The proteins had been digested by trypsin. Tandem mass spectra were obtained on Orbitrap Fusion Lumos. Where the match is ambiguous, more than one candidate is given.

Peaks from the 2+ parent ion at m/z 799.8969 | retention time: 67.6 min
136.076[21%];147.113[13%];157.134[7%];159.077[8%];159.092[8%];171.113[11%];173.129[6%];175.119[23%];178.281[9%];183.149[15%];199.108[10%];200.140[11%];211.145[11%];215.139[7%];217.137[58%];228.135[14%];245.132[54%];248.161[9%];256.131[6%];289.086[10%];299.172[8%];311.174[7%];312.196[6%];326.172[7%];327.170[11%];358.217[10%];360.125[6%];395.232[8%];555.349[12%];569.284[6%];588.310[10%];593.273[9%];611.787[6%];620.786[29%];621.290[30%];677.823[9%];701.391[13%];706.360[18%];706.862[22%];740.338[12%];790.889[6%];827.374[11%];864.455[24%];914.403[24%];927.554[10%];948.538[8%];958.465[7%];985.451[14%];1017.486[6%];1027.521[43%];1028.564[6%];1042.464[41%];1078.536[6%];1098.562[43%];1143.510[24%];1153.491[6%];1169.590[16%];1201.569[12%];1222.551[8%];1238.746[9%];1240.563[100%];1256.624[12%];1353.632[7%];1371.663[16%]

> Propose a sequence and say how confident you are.
1. LNDSAAYYLNALDR (confidence 99%)

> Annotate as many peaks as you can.
1098.562 y9+
1027.521 y8+
864.455 y7+
175.119 y1+
136.076 imm. Y
1169.590 y10+
1371.663 y12+
228.135 b2+
701.391 y6+
1256.624 y11+
200.140 a2+
588.310 y5+
677.823 y12-NH3++
299.172 internal-LNA
1353.632 y12-H2O+
790.889 prec-H2O++